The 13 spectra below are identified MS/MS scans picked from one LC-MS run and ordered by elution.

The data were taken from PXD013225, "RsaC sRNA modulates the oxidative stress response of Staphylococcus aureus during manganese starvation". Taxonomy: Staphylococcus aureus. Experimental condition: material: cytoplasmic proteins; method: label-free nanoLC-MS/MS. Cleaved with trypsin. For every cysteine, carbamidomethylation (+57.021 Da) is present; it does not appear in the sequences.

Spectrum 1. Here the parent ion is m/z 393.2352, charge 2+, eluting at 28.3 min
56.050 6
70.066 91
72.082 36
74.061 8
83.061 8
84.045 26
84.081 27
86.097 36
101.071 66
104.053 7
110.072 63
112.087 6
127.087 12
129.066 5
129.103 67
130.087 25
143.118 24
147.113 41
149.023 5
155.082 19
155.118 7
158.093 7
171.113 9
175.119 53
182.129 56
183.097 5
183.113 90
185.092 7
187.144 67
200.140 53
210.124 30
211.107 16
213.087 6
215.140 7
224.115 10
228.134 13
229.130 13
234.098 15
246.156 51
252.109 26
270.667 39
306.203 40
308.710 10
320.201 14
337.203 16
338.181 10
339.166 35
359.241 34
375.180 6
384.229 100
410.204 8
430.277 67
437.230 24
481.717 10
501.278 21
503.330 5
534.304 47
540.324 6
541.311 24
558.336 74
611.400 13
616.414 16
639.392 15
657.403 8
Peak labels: {"V immonium": 72.08, "Q-NH3 immonium": 84.05, "L/I immonium": 86.10, "a1": 101.07, "R-NH3 immonium": 112.09, "y1-NH3": 158.09, "y1": 175.12, "a2": 200.14, "b2-H2O": 210.12, "b2-NH3": 211.11, "b2": 228.13, "y2-NH3": 229.13, "y2": 246.16, "b3-H2O": 338.18, "b3-NH3": 339.17, "y3": 359.24, "prec-H2O 2+": 384.23, "b4-NH3": 410.20, "y4": 430.28, "y5-NH3": 541.31, "y5": 558.34, "y6": 657.40}
Candidates:
  QVQAIAR (very high)
Formula: C33H60N12O10 | Precursor neutral mass: 784.456 Da

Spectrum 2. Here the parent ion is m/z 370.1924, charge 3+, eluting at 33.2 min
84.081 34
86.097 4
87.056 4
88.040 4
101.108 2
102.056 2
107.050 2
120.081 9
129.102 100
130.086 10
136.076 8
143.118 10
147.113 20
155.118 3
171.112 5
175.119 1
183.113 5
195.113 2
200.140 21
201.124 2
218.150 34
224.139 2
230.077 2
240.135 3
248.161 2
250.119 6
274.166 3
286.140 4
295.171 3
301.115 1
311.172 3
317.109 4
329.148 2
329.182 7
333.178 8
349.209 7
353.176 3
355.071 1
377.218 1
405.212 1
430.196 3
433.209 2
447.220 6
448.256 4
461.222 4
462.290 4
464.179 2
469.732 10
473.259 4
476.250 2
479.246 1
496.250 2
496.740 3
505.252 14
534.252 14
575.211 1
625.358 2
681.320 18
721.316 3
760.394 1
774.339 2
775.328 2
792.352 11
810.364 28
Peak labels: {"K-NH3 immonium": 84.08, "N immonium": 87.06, "D immonium": 88.04, "K immonium": 101.11, "E immonium": 102.06, "F immonium": 120.08, "y1-H2O": 129.10, "y1-NH3": 130.09, "a2": 143.12, "y1": 147.11, "b2": 171.11, "y2-H2O": 200.14, "y2-NH3": 201.12, "y2": 218.15, "ND internal": 230.08, "NDA internal": 301.12, "AKE-H2O internal": 311.17, "SND internal": 317.11, "AKE internal": 329.18, "y3": 333.18, "KEF internal": 405.21, "y4-NH3": 430.20, "y4": 447.22, "y8-NH3 2+": 461.22, "FSND internal": 464.18, "y8 2+": 469.73, "AKEF internal": 476.25, "y9-H2O 2+": 496.25, "y9-NH3 2+": 496.74, "y9 2+": 505.25, "y5": 534.25, "y6": 681.32, "y7-H2O": 792.35, "y7": 810.36}
Candidates:
  VAKEFSNDAK (very high)
Formula: C48H77N13O17 | Precursor neutral mass: 1107.555 Da

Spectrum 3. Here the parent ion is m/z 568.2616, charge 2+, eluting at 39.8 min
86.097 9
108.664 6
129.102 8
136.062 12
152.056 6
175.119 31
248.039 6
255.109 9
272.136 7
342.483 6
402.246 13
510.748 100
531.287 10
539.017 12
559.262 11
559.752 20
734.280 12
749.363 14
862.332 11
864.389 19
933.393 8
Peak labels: {"y1": 175.12, "b2-NH3": 255.11, "b2": 272.14, "y3": 402.25, "y8 2+": 510.75, "y4": 531.29, "prec-H2O 2+": 559.26, "prec-NH3 2+": 559.75, "b6": 734.28, "y6": 749.36, "b7": 862.33, "y7": 864.39}
Candidates:
  DRDSMEQVR (very high)
Formula: C43H74N16O18S | Precursor neutral mass: 1134.509 Da

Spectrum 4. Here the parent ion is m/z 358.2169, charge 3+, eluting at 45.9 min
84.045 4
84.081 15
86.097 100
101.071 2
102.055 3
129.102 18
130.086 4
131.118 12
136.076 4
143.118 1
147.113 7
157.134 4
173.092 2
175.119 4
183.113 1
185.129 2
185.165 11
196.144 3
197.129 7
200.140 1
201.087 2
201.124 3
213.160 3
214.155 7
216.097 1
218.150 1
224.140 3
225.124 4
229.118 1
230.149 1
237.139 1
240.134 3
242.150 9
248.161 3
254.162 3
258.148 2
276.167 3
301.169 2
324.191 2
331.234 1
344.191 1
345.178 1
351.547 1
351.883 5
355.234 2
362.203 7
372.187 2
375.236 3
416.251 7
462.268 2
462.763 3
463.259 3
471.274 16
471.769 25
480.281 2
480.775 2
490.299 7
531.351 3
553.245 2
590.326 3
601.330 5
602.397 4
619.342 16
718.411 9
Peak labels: {"E-H2O immonium": 84.05, "K-NH3 immonium": 84.08, "L/I immonium": 86.10, "Q immonium": 101.07, "E immonium": 102.06, "y1-H2O": 129.10, "y1-NH3": 130.09, "y1": 147.11, "y3-NH3 2+": 173.09, "LV-CO internal": 185.17, "VE-CO internal": 201.12, "LV internal": 213.16, "a2": 214.16, "NT internal": 216.10, "b2-H2O": 224.14, "b2-NH3": 225.12, "VE internal": 229.12, "y2-H2O": 230.15, "y4-NH3 2+": 237.14, "b2": 242.15, "y2": 248.16, "y5-H2O 2+": 301.17, "y3-H2O": 344.19, "y3-NH3": 345.18, "b3": 355.23, "y3": 362.20, "EKN internal": 372.19, "y7 2+": 416.25, "y8-H2O 2+": 471.27, "y8-NH3 2+": 471.77, "y8 2+": 480.28, "y4": 490.30, "y5-H2O": 601.33, "y5": 619.34, "y6": 718.41}
Candidates:
  LQLVEKNTK (very high)
Formula: C47H85N13O15 | Precursor neutral mass: 1071.629 Da

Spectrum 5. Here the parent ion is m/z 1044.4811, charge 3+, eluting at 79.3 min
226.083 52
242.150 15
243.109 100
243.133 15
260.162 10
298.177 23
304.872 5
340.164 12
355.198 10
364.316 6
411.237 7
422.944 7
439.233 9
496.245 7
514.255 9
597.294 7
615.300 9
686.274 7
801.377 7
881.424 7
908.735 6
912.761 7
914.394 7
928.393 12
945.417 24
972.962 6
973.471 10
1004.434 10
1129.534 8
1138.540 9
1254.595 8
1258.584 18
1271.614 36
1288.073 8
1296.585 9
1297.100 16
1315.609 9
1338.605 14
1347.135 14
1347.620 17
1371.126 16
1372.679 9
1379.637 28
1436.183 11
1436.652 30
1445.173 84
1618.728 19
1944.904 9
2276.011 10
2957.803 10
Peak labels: {"b2-NH3": 226.08, "y2-H2O": 242.15, "b2": 243.11, "y2-NH3": 243.13, "y2": 260.16, "PVT internal": 298.18, "b3": 340.16, "PEK internal": 355.20, "a4": 411.24, "b4": 439.23, "PVTSE internal": 514.26, "b11-H2O 2+": 597.29, "PVTSET internal": 615.30, "y8-NH3": 928.39, "y8": 945.42, "y20-NH3 2+": 1129.53, "y11-NH3": 1254.60, "y11": 1271.61, "y23-NH3 2+": 1288.07, "y23 2+": 1296.59, "y24-NH3 2+": 1338.61, "y24 2+": 1347.14, "b25-NH3 2+": 1371.13, "y12": 1372.68, "b25 2+": 1379.64, "y26-H2O 2+": 1436.18, "b26 2+": 1436.65, "y26 2+": 1445.17}
Candidates:
  NQPVTSETPEKACTSETPKTPEETDNQL (high)
Formula: C128H207N35O54S | Precursor neutral mass: 3130.421 Da

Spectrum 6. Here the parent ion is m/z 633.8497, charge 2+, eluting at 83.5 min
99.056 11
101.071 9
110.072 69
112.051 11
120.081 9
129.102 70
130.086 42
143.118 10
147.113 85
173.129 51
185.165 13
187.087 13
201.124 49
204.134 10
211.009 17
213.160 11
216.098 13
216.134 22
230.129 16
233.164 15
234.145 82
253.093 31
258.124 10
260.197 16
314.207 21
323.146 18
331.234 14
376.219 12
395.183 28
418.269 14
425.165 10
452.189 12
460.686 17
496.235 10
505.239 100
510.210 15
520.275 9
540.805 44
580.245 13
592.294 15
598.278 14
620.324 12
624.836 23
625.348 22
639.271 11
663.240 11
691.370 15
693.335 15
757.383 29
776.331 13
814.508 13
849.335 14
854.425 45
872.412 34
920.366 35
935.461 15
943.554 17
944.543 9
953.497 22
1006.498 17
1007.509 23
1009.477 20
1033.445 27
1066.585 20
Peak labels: {"Q immonium": 101.07, "y1-H2O": 129.10, "y1-NH3": 130.09, "y1": 147.11, "a2": 173.13, "b2": 201.12, "b3": 314.21, "y3": 376.22, "y5": 592.29, "y6": 691.37, "y7": 854.43, "y8": 953.50, "y9": 1066.59}
Candidates:
  TVIVYVTDTQK (very high)
Formula: C57H95N13O19 | Precursor neutral mass: 1265.685 Da
Looks chimeric with: AWHDHSDAISK (2+), giving y2 234.15, b2 258.12, b3 395.18, y4 418.27, b4 510.21, y6 620.32, y7 757.38, y8 872.41, b8 920.37, y9 1009.48, b9 1033.45

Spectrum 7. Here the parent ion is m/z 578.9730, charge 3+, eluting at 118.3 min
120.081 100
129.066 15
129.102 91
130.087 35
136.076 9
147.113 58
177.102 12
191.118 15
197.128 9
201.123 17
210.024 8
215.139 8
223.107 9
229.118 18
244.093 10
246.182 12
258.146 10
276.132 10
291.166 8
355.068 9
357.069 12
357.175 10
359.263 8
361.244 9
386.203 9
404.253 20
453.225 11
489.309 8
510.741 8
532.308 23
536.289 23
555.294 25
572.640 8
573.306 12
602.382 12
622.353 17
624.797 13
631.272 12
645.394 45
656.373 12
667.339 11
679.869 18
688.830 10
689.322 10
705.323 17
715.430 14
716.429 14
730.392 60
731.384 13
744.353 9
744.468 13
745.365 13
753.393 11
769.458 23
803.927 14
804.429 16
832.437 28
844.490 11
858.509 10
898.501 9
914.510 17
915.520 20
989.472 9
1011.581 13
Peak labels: {"F immonium": 120.08, "b2": 129.07, "y1-H2O": 129.10, "y1-NH3": 130.09, "y1": 147.11, "DI-CO internal": 201.12, "DI internal": 229.12, "DQ internal": 244.09, "y2": 246.18, "KE internal": 258.15, "b3": 276.13, "IDQ internal": 357.18, "y3": 359.26, "b8 2+": 453.23, "b9 2+": 510.74, "y13 3+": 536.29, "y14 3+": 555.29, "prec-NH3 3+": 573.31, "y10 2+": 622.35, "b11 2+": 624.80, "y11 2+": 679.87, "b12 2+": 688.83, "y6": 715.43, "y12 2+": 730.39, "b13 2+": 745.37, "y13 2+": 803.93, "y13 2+ isotope": 804.43, "y14 2+": 832.44}
Candidates:
  AGFTDRKEDIDQLVK (very high)
Formula: C75H123N21O26 | Precursor neutral mass: 1733.897 Da

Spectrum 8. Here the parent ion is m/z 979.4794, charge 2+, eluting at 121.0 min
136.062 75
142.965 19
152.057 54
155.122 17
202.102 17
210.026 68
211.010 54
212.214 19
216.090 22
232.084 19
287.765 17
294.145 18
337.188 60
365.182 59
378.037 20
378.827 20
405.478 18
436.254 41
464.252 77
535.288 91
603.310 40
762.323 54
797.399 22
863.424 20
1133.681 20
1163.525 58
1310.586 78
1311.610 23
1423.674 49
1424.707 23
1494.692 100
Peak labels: {"a4": 337.19, "b4": 365.18, "a5": 436.25, "b5": 464.25, "b6": 535.29, "y6": 762.32, "y14 2+": 797.40, "y10": 1163.53, "y11": 1310.59, "y12": 1423.67, "y13": 1494.69}
Candidates:
  [-17.0265]-QGPVVAIFGDTKPCSNER (high)
Formula: C84H132N24O28S | Precursor neutral mass: 1956.944 Da

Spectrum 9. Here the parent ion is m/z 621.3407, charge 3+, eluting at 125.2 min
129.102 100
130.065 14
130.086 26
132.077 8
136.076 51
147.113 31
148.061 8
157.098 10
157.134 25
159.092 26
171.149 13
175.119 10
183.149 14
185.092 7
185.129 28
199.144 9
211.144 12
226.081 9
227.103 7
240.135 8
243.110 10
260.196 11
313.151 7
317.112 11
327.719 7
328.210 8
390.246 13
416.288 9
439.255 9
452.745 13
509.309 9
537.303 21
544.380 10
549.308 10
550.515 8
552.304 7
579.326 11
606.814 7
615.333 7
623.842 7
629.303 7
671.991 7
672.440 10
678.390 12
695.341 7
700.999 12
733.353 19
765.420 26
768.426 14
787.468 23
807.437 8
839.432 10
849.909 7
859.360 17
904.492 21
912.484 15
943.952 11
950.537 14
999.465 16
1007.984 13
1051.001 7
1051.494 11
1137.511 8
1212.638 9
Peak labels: {"y1-H2O": 129.10, "y1-NH3": 130.09, "Y immonium": 136.08, "y1": 147.11, "y2": 260.20, "y6-NH3 2+": 328.21, "y4": 416.29, "PILD internal": 439.26, "a5": 509.31, "b5": 537.30, "y5": 544.38, "y9 2+": 549.31, "y10 2+": 606.81, "prec-H2O 3+": 615.33, "y6": 672.44, "b7": 765.42, "y13 2+": 768.43, "y7": 787.47, "b8": 912.48, "y8": 950.54, "y10": 1212.64}
Candidates:
  [-17.0265]-QSKPILDFYDQKGVLK (very high)
Formula: C87H136N20O25 | Precursor neutral mass: 1861.000 Da

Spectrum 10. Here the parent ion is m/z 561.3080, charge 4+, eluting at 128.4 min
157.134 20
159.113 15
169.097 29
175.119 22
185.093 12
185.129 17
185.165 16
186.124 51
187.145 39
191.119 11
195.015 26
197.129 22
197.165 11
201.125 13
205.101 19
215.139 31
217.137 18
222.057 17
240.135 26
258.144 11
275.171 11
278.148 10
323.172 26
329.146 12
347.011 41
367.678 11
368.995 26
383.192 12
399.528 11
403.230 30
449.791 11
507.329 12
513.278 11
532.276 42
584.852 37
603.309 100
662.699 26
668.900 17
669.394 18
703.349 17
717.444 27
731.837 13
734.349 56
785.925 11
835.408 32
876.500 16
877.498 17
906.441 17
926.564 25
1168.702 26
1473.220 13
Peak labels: {"PAA internal": 240.14, "y2-NH3": 258.14, "y2": 275.17, "AEGA internal": 329.15, "y7 2+": 367.68, "y4": 403.23, "y5": 532.28, "b11 2+": 584.85, "y6": 603.31, "b13 2+": 668.90, "y7": 734.35, "y8": 835.41, "y9": 906.44, "b9": 926.56, "b11": 1168.70}
Candidates:
  KILKDSGLAIEPAATMAEGAQK (high)
Formula: C97H168N26O32S | Precursor neutral mass: 2241.203 Da

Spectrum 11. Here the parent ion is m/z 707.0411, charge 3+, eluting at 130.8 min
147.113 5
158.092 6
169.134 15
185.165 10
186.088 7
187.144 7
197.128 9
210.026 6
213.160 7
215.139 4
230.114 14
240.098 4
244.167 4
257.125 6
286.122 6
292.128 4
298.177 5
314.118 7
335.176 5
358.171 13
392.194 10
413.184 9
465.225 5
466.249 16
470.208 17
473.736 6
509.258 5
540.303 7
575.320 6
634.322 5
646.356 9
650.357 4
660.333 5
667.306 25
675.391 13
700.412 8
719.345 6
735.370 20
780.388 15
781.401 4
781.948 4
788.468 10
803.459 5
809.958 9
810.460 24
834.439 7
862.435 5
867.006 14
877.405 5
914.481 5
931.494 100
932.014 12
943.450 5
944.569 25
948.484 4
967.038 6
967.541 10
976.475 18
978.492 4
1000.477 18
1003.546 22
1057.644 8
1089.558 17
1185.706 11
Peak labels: {"y1": 147.11, "a2": 185.17, "b2": 213.16, "PVT internal": 298.18, "y4": 392.19, "y9 2+": 466.25, "PVTLE internal": 540.30, "b5": 575.32, "y6": 634.32, "b6": 646.36, "y7": 735.37, "y8": 834.44, "b8": 862.44, "y9": 931.49, "a9": 948.48, "b9": 976.48, "b10": 1089.56}
Candidates:
  IVYQAASENLVPVTLEMGGK (very high)
Formula: C94H155N23O30S | Precursor neutral mass: 2118.101 Da
Looks chimeric with: TQQIGVIGLAVMGK (2+), giving b2 230.11, y3 335.18, b3 358.17, y7 675.39, y8 788.47, y11 1057.64, y12 1185.71

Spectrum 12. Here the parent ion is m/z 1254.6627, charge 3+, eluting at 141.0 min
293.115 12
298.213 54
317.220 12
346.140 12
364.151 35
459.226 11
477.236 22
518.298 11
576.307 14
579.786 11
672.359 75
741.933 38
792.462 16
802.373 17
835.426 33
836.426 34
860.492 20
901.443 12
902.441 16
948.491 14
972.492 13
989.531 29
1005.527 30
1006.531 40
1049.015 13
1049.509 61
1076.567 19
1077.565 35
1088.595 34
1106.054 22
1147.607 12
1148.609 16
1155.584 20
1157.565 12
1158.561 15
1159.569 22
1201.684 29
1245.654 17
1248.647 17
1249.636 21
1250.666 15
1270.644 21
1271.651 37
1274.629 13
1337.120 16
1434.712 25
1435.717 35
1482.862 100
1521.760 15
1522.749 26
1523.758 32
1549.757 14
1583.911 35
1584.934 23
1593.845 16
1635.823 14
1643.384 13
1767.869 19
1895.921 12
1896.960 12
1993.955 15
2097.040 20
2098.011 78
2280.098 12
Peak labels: {"b2": 293.12, "ALL internal": 298.21, "b3-H2O": 346.14, "b3": 364.15, "b4-H2O": 459.23, "b4": 477.24, "y4": 518.30, "b5": 576.31, "y14 2+": 741.93, "y15 2+": 792.46, "y8": 860.49, "b8-NH3": 901.44, "y9-NH3": 972.49, "y9": 989.53, "y10": 1088.60, "y11": 1201.68, "prec-H2O 3+": 1248.65, "y14": 1482.86, "b28 2+": 1523.76, "y15": 1583.91, "y29 2+": 1593.85, "y30 2+": 1643.38, "b20": 2280.10}
Candidates:
  EYAIVNLDQLNKFEDGTEVTPALLVESGVVKNEK (high)
Formula: C167H269N41O57 | Precursor neutral mass: 3760.966 Da

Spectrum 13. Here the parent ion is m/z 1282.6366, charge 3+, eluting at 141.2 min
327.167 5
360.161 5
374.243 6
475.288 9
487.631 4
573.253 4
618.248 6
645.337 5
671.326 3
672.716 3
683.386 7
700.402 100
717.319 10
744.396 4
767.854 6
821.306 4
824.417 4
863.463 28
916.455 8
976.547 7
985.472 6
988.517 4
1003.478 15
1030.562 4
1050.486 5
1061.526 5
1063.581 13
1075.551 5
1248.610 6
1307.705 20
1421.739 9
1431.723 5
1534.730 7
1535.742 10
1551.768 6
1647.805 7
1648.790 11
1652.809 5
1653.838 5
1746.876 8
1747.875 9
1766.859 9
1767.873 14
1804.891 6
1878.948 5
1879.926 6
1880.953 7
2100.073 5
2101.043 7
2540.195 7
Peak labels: {"PQT internal": 327.17, "b3": 360.16, "y3": 374.24, "y4": 475.29, "b5": 618.25, "y11-H2O 2+": 645.34, "y6-NH3": 683.39, "y6": 700.40, "b6": 717.32, "b14 2+": 767.85, "b15 2+": 824.42, "y7": 863.46, "b8": 916.46, "y8": 976.55, "b9-H2O": 985.47, "b9": 1003.48, "y9": 1063.58, "y11": 1307.71, "y12": 1421.74, "b14": 1534.73, "b14 isotope": 1535.74, "b15": 1647.81, "b16": 1746.88, "b16 isotope": 1747.88, "y15": 1766.86, "y15 isotope": 1767.87, "y16": 1879.93}
Candidates:
  MEVEEVKASPFTGEIVGYLDTENPFSLYPQTINK (very high)
Formula: C174H265N39O57S | Precursor neutral mass: 3844.888 Da